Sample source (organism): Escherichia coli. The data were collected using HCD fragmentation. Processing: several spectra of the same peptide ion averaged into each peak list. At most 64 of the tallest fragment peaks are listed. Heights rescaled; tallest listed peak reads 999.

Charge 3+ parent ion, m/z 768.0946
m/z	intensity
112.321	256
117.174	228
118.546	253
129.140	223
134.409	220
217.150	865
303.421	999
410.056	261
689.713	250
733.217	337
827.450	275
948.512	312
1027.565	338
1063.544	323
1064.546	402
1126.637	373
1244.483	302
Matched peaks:
b7	827.45
y7	948.51
b9	1027.57
y8	1063.54
y8 M+1	1064.55
b10	1126.64
Peptide call: [Acetyl]-TDLLRSVVTVIDVFYKYTK
How sure: 90%
Modifications: acetylation on the N-terminus
Intensity explained: 33%